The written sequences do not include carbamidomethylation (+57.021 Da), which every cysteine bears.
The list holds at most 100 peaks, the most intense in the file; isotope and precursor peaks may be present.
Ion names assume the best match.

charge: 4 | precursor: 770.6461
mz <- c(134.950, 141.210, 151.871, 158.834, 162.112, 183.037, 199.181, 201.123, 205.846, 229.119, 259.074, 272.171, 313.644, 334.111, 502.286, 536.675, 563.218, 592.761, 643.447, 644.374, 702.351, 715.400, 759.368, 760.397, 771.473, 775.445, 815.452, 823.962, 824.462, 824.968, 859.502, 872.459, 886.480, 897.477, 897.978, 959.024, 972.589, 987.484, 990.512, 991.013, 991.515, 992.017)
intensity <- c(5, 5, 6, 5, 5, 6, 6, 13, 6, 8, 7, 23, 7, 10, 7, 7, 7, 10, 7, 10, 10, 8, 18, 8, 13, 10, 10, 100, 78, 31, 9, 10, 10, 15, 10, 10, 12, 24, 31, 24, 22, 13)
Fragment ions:
- a2, 199.181
- internal LS, 201.123
- internal ID, 229.119
- internal GEM[Oxidation], 334.111
- y6, 644.374
- b6, 702.351
- b7, 759.368
- y15-17^2, 815.452
- y15^2, 823.962
- y15^2 isotope, 824.462
- y15^2 2nd isotope, 824.968
- y8, 859.502
- b8, 872.459
- y16^2, 897.477
- y16^2 isotope, 897.978
- y9, 972.589
- b9, 987.484
- y18^2, 990.512
- y18^2 isotope, 991.013
- y18^2 2nd isotope, 991.515
- y18^2 3rd isotope, 992.017
Proposed sequence: ILQM[Oxidation]AEGIDIGEM[Oxidation]PSYDLVLSKPSKGQK
Certainty: 0.90
Mods: oxidation on M4 and oxidation on M13
Elemental formula: C134H223N33O45S2
Monoisotopic mass: 3078.5617 Da
Precursor error: -2.1 ppm
Share of listed intensity explained: 73%
Protein: NF-kappa-B-repressing factor (NKRF, O15226)
Taxon: Homo sapiens

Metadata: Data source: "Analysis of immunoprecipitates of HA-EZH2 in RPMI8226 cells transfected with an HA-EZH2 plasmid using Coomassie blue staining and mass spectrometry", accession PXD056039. Source organism: Homo sapiens. Conditions of this sample: strain: RPMI8226; material: myeloma cell line immunoprecipitate; genotype: transfected with HA-EZH2 plasmid; treatment: anti-HA immunoprecipitation (bait HA-EZH2); extract: anti-HA immunoprecipitate, SDS-PAGE gel band, trypsin digest. The proteins underwent trypsin digestion. Run on LTQ Orbitrap, fragmented with HCD.